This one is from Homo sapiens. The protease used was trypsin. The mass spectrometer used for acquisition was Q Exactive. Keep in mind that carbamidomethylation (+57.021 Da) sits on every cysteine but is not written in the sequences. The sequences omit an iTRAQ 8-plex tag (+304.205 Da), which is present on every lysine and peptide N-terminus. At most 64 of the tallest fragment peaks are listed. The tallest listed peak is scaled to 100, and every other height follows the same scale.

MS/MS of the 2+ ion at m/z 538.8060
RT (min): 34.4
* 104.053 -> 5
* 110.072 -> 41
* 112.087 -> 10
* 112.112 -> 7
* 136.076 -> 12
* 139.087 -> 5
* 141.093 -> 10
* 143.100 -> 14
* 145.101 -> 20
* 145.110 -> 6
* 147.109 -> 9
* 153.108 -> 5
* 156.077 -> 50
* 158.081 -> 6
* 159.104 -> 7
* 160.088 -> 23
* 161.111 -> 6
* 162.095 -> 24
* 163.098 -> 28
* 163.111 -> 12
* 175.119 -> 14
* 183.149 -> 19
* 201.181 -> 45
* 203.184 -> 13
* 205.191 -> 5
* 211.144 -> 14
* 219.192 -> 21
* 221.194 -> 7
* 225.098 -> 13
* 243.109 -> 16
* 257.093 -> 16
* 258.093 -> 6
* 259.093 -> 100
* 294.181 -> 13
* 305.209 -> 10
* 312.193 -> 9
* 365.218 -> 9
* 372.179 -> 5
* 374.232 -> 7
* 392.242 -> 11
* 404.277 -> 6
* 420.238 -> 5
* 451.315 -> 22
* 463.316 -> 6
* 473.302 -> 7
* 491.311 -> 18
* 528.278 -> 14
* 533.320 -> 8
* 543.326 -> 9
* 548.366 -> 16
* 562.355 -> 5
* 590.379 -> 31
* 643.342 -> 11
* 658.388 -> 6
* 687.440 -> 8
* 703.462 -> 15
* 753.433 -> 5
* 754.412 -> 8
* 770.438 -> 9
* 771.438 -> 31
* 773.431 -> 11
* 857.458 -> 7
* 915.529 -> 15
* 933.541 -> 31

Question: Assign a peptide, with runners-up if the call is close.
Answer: SVVLMSH (confidence 99%)

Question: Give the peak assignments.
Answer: imm(M) (104.053); imm(H) (110.072); y1 (156.077); y2-H2O (225.098); y2 (243.109); whole tag (305.209); b1 (392.242); a2 (463.316); b2-H2O (473.302); b2 (491.311); b3 (590.379); b4 (703.462)